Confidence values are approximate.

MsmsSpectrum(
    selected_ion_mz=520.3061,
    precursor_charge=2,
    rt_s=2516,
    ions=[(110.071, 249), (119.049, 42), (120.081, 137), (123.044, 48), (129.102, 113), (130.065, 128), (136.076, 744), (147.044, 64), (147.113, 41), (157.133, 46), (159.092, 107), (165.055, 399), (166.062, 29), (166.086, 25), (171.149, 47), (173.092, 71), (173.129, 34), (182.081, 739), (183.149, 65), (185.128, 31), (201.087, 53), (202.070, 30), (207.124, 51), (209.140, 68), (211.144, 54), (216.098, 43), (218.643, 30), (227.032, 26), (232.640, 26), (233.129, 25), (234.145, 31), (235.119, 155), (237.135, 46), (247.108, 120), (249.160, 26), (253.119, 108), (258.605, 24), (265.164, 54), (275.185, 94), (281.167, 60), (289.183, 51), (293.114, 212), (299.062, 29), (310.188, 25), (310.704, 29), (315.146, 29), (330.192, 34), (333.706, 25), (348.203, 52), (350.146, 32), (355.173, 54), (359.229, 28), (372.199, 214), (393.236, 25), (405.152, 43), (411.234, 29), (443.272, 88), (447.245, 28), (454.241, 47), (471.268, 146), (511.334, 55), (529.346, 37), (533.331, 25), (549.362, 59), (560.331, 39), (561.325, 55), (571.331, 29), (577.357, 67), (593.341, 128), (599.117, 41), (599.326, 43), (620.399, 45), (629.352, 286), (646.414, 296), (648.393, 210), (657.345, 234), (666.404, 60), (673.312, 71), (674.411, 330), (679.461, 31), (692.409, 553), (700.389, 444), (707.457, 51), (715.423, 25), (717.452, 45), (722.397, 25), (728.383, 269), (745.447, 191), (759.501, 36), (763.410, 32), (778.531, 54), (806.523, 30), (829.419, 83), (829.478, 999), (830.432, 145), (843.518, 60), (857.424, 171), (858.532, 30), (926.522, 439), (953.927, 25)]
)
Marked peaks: y1 = 182.081, y2 = 253.119, y5 = 593.341, y6 = 692.409, y8 = 926.522, b2 = 211.144, b3 = 348.203, b6 = 674.411, b8 = 858.532, b3-H2O = 330.192, a2 = 183.149, a6 = 646.414, HVR internal = 393.236, PHVRA internal = 561.325, H immonium = 110.071, Y immonium = 136.076
Proposed sequence: LPHVRAIAY (almost certain)
Formula: C49H78N14O11
Mass error: +0.2 ppm
Share of listed intensity explained: 34%
Cleavages seen: 7 of 8
Organism: Homo sapiens

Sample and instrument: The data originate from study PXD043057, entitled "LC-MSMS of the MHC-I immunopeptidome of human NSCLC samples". organism=Homo sapiens. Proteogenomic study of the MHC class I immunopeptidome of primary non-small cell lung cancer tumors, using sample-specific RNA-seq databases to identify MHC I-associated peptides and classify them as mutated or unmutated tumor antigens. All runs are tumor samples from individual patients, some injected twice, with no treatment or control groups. Sample details: material: lung tumor tissue; clinical group: non-small cell lung carcinoma; extract: MHC class I immunoprecipitation (W6/32), eluted peptides. The spectra come from peptides that were not subjected to protease digestion. MS used: orbitrap.